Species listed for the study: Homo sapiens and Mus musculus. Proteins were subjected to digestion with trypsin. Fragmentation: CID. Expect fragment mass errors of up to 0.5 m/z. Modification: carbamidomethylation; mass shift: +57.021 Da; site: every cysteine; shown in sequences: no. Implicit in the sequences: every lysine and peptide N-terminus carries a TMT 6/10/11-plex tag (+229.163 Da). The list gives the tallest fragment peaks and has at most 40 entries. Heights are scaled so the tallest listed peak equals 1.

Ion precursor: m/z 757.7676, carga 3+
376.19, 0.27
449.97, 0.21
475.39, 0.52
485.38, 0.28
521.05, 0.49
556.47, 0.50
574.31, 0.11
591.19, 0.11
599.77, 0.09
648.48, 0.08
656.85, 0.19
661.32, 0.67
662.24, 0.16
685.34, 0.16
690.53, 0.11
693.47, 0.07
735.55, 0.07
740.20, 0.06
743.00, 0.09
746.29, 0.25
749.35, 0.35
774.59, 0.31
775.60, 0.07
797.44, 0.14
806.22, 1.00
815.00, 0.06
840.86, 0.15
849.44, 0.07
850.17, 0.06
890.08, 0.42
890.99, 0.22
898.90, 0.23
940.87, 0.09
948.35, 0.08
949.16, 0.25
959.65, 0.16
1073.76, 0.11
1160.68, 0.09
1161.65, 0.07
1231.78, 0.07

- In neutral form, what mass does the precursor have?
  A neutral mass of 2270.281 Da follows from (m/z − 1.00728) × 3.

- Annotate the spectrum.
  376.19 [y1 +K] | 475.39 [y2 +V] | 574.31 [y3 +V] | 661.32 [y4 +S] | 774.59 [y5 +I] | 959.65 [y7 +GQ] | 1073.76 [y8 +N] | 1160.68 [y9 +S] | 1231.78 [y10 +A] | 648.48 [b4] | 449.97 [b6^2+ +LH] | 485.38 [b7^2+ +A] | 521.05 [b8^2+ +A] | 599.77 [b10^2+ +AS] | 656.85 [b11^2+ +N] | 685.34 [b12^2+ +G] | 749.35 [b13^2+ +Q] | 806.22 [b14^2+ +I] | 849.44 [b15^2+ +S] | 898.90 [b16^2+ +V] | 948.35 [b17^2+ +V] | 890.08 [b16-H2O^2+] | 556.47 [b9^2+ or y3-H2O] | 662.24 [y4 M+1] | 775.60 [y5 M+1] | 1161.65 [y9 M+1]

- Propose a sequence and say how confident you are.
  GYTPLHAAASNGQISVVK
Confidence in the match: confident